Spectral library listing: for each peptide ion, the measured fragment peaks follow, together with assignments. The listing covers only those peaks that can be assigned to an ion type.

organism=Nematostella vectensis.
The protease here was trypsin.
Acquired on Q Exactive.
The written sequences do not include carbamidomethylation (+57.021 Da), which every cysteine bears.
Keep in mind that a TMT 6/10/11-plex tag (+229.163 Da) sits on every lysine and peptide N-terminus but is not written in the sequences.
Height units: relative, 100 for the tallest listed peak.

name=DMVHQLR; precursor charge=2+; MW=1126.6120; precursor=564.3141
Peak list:
* m_z 101.071, height 26, annotation Q immonium
* m_z 110.071, height 69, annotation H immonium
* m_z 112.087, height 12, annotation R-NH3 immonium
* m_z 158.092, height 23, annotation y(1)-NH3+
* m_z 175.118, height 100, annotation y(1)+
* m_z 230.169, height 93, annotation tag ion
* m_z 271.175, height 6, annotation y(2)-NH3+
* m_z 345.195, height 36, annotation b(1)+
* m_z 356.685, height 34, annotation b(4)++
* m_z 379.208, height 4, annotation int(HQL)
* m_z 399.233, height 5, annotation y(3)-NH3+
* m_z 416.260, height 8, annotation y(3)+
* m_z 420.713, height 55, annotation b(5)++
* m_z 448.242, height 8, annotation a(2)+
* m_z 476.236, height 35, annotation b(2)+
* m_z 536.290, height 8, annotation y(4)-NH3+
* m_z 553.317, height 15, annotation y(4)+
* m_z 555.797, height 16, annotation prec-NH3++
* m_z 575.304, height 56, annotation b(3)+
* m_z 652.386, height 9, annotation y(5)+
* m_z 684.368, height 11, annotation a(4)+
* m_z 712.362, height 41, annotation b(4)+
* m_z 783.425, height 57, annotation y(6)+
* m_z 812.424, height 6, annotation a(5)+
* m_z 840.418, height 19, annotation b(5)+
//
P(correct): 98%

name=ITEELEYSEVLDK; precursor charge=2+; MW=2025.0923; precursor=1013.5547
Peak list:
* m_z 102.055, height 2, annotation E immonium
* m_z 136.076, height 12, annotation Y immonium
* m_z 230.170, height 100, annotation tag ion
* m_z 231.098, height 4, annotation int(TE)
* m_z 243.133, height 3, annotation int(EL)
* m_z 315.259, height 28, annotation a(1)+
* m_z 343.253, height 39, annotation b(1)+
* m_z 376.275, height 89, annotation y(1)+
* m_z 444.301, height 11, annotation b(2)+
* m_z 474.278, height 3, annotation y(2)-NH3+
* m_z 491.301, height 19, annotation y(2)+
* m_z 545.350, height 5, annotation a(3)+
* m_z 573.344, height 20, annotation b(3)+
* m_z 604.386, height 21, annotation y(3)+
* m_z 674.391, height 8, annotation a(4)+
* m_z 702.384, height 35, annotation b(4)+
* m_z 703.452, height 17, annotation y(4)+
* m_z 787.475, height 5, annotation a(5)+
* m_z 815.467, height 24, annotation b(5)+
* m_z 832.498, height 5, annotation y(5)+
* m_z 916.515, height 5, annotation a(6)+
* m_z 919.527, height 19, annotation y(6)+
* m_z 944.511, height 41, annotation b(6)+
* m_z 1004.548, height 13, annotation prec-H2O++
* m_z 1079.572, height 4, annotation a(7)+
* m_z 1082.590, height 23, annotation y(7)+
* m_z 1107.576, height 17, annotation b(7)+
* m_z 1193.619, height 4, annotation y(8)-H2O+
* m_z 1194.601, height 8, annotation b(8)+
* m_z 1211.626, height 11, annotation y(8)+
* m_z 1305.639, height 9, annotation b(9)-H2O+
* m_z 1323.649, height 13, annotation b(9)+
* m_z 1324.719, height 12, annotation y(9)+
* m_z 1422.719, height 15, annotation b(10)+
* m_z 1435.757, height 3, annotation y(10)-H2O+
* m_z 1453.760, height 7, annotation y(10)+
* m_z 1535.789, height 6, annotation b(11)+
* m_z 1582.799, height 6, annotation y(11)+
* m_z 1650.826, height 17, annotation b(12)+
* m_z 1683.845, height 18, annotation y(12)+
//
P(correct): 99%

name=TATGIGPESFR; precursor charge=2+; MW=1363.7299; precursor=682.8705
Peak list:
* m_z 112.087, height 10, annotation R-NH3 immonium
* m_z 120.080, height 19, annotation F immonium
* m_z 155.081, height 11, annotation int(GP)
* m_z 157.108, height 3, annotation y(1)-H2O+
* m_z 158.092, height 15, annotation y(1)-NH3+
* m_z 175.119, height 70, annotation y(1)+
* m_z 199.107, height 5, annotation int(PE-CO)
* m_z 207.112, height 13, annotation int(SF-CO)
* m_z 227.102, height 12, annotation int(PE)
* m_z 230.169, height 100, annotation tag ion
* m_z 235.107, height 8, annotation int(SF)
* m_z 284.122, height 9, annotation int(GPE)
* m_z 296.122, height 6, annotation int(PES-H2O)
* m_z 303.222, height 18, annotation a(1)+
* m_z 305.159, height 11, annotation y(2)-NH3+
* m_z 314.133, height 5, annotation int(PES)
* m_z 322.186, height 9, annotation y(2)+
* m_z 331.216, height 34, annotation b(1)+
* m_z 371.155, height 3, annotation int(GPES)
* m_z 374.259, height 6, annotation a(2)+
* m_z 392.192, height 7, annotation y(3)-NH3+
* m_z 402.254, height 21, annotation b(2)+
* m_z 409.218, height 39, annotation y(3)+
* m_z 475.305, height 4, annotation a(3)+
* m_z 503.302, height 20, annotation b(3)+
* m_z 542.312, height 3, annotation b(4)-H2O+
* m_z 560.322, height 44, annotation b(4)+
* m_z 618.284, height 8, annotation y(5)-NH3+
* m_z 635.313, height 7, annotation y(5)+
* m_z 645.411, height 24, annotation a(5)+
* m_z 673.405, height 46, annotation b(5)+
* m_z 673.862, height 24, annotation prec-H2O++
* m_z 675.306, height 15, annotation y(6)-NH3+
* m_z 692.333, height 23, annotation y(6)+
* m_z 730.426, height 47, annotation b(6)+
* m_z 805.414, height 5, annotation y(7)+
* m_z 845.408, height 4, annotation y(8)-NH3+
* m_z 862.438, height 21, annotation y(8)+
* m_z 928.528, height 7, annotation a(8)+
* m_z 956.521, height 22, annotation b(8)+
* m_z 963.485, height 21, annotation y(9)+
* m_z 1015.555, height 4, annotation a(9)+
* m_z 1025.538, height 5, annotation b(9)-H2O+
* m_z 1034.522, height 32, annotation y(10)+
* m_z 1043.555, height 10, annotation b(9)+
//
P(correct): 99%

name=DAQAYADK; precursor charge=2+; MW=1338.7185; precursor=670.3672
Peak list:
* m_z 101.071, height 1, annotation Q immonium
* m_z 136.075, height 3, annotation Y immonium
* m_z 200.102, height 2, annotation int(AQ)
* m_z 230.169, height 100, annotation tag ion
* m_z 271.139, height 2, annotation int(AQA)
* m_z 345.196, height 44, annotation b(1)+
* m_z 359.248, height 1, annotation y(1)-NH3+
* m_z 376.274, height 87, annotation y(1)+
* m_z 388.238, height 14, annotation a(2)+
* m_z 416.233, height 23, annotation b(2)+
* m_z 473.291, height 1, annotation y(2)-H2O+
* m_z 474.273, height 2, annotation y(2)-NH3+
* m_z 491.301, height 16, annotation y(2)+
* m_z 516.296, height 12, annotation a(3)+
* m_z 544.292, height 43, annotation b(3)+
* m_z 562.338, height 23, annotation y(3)+
* m_z 587.332, height 9, annotation a(4)+
* m_z 615.328, height 36, annotation b(4)+
* m_z 725.400, height 25, annotation y(4)+
* m_z 750.396, height 9, annotation a(5)+
* m_z 778.389, height 28, annotation b(5)+
* m_z 796.436, height 23, annotation y(5)+
* m_z 821.431, height 2, annotation a(6)+
* m_z 849.426, height 15, annotation b(6)+
* m_z 906.480, height 1, annotation y(6)-H2O+
* m_z 907.469, height 5, annotation y(6)-NH3+
* m_z 924.494, height 9, annotation y(6)+
* m_z 946.448, height 1, annotation b(7)-H2O+
* m_z 947.426, height 2, annotation b(7)-NH3+
* m_z 964.453, height 47, annotation b(7)+
* m_z 995.532, height 20, annotation y(7)+
//
P(correct): 99%

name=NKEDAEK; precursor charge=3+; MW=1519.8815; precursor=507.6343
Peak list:
* m_z 230.169, height 83, annotation tag ion
* m_z 316.217, height 3, annotation a(1)+
* m_z 344.212, height 8, annotation b(1)+
* m_z 351.237, height 5, annotation b(2)++
* m_z 376.274, height 19, annotation y(1)+
* m_z 393.232, height 3, annotation y(6)+++
* m_z 505.317, height 8, annotation y(2)+
* m_z 576.353, height 44, annotation y(3)+
* m_z 673.473, height 6, annotation a(2)+
* m_z 691.381, height 10, annotation y(4)+
* m_z 802.516, height 9, annotation a(3)+
* m_z 820.421, height 7, annotation y(5)+
* m_z 830.511, height 13, annotation b(3)+
* m_z 945.537, height 100, annotation b(4)+
* m_z 1145.615, height 12, annotation b(6)+
* m_z 1177.675, height 11, annotation y(6)+
//
P(correct): 99%

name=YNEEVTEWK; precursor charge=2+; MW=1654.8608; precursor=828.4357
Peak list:
* m_z 136.075, height 19, annotation Y immonium
* m_z 230.169, height 100, annotation tag ion
* m_z 365.237, height 8, annotation a(1)+
* m_z 376.275, height 27, annotation y(1)+
* m_z 393.232, height 14, annotation b(1)+
* m_z 507.275, height 8, annotation b(2)+
* m_z 562.353, height 27, annotation y(2)+
* m_z 608.321, height 8, annotation a(3)+
* m_z 636.316, height 11, annotation b(3)+
* m_z 691.396, height 8, annotation y(3)+
* m_z 737.362, height 7, annotation a(4)+
* m_z 765.359, height 24, annotation b(4)+
* m_z 792.441, height 17, annotation y(4)+
* m_z 836.432, height 6, annotation a(5)+
* m_z 864.427, height 18, annotation b(5)+
* m_z 891.512, height 11, annotation y(5)+
* m_z 947.464, height 3, annotation b(6)-H2O+
* m_z 965.472, height 10, annotation b(6)+
* m_z 1020.554, height 6, annotation y(6)+
* m_z 1076.504, height 4, annotation b(7)-H2O+
* m_z 1094.518, height 19, annotation b(7)+
* m_z 1149.593, height 3, annotation y(7)+
* m_z 1252.599, height 4, annotation a(8)+
* m_z 1263.641, height 11, annotation y(8)+
* m_z 1280.593, height 8, annotation b(8)+
//
P(correct): 99%